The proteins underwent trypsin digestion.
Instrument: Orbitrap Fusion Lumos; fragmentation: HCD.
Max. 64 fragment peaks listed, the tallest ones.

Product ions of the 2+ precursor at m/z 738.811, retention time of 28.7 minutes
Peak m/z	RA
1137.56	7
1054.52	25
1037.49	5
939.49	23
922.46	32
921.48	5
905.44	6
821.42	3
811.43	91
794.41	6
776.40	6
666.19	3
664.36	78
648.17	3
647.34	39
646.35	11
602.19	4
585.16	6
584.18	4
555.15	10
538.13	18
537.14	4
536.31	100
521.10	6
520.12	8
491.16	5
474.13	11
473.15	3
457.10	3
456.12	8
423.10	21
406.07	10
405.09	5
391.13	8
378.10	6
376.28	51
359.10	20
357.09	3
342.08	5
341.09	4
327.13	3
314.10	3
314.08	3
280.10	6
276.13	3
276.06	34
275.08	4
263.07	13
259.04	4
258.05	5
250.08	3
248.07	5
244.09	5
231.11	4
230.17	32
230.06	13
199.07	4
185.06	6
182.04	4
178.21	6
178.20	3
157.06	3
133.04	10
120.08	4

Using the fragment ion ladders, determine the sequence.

The precursor m/z of 738.811 at charge 2+ translates to a neutral mass of 1475.607 Da.

y series | from C-terminus | start H2O + H+ (19.018):
y1 376.28: +357.26 = K(+229.16)
y2 536.31: +160.03 = C(+57.02)
y3 664.36: +128.05 = Q
y4 811.43: +147.07 = F
y5 939.49: +128.06 = Q
y6 1054.52: +115.03 = D
From the last y ion to the intact peptide (MH+): 422.09 = residues not identified by this step

Stepping through the b ions from the N-terminus, beginning from a proton (1.007):
b2 276.06: +275.05 = a gap that could be C(+57.02) + D
b3 423.10: +147.04 = M(+15.99)
b4 538.13: +115.03 = D
b5 666.19: +128.06 = Q

These steps get as far as [275.05 Da]M(+15.99)DQFQC(+57.02)K(+229.16), leaving the gaps open.

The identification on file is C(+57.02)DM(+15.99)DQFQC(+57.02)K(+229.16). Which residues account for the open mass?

C(+57.02)D weighs 275.058, for the gap of 275.05.
Its calculated mass is 1475.605 Da, and the precursor gives 1475.607.

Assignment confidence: very high, 99%
Peak assignments: y_1 = 376.28; y_2 = 536.31; y_3 = 664.36; y_4 = 811.43; y_5 = 939.49; y_6 = 1054.52; b_2 = 276.06; b_3 = 423.10; b_4 = 538.13; b_5 = 666.19; y_3-H2O = 646.35; y_3-NH3 = 647.34; y_4-NH3 = 794.41; y_5-NH3 = 922.46; y_6-NH3 = 1037.49; y_7-CH4SO = 1137.56; b_2-H2O = 258.05; b_3-CH4SO = 359.10; b_3-H2O = 405.09; b_4-CH4SO = 474.13; b_4-H2O = 520.12; b_5-CH4SO = 602.19; b_5-H2O = 648.17; a_1 = 133.04; a_2 = 248.07; int DQ = 244.09; int DM(+15.99) = 263.07; int QF = 276.13; int DM(+15.99)D = 378.10; int M(+15.99)DQ = 391.13; immonium F = 120.08; tag ion = 230.17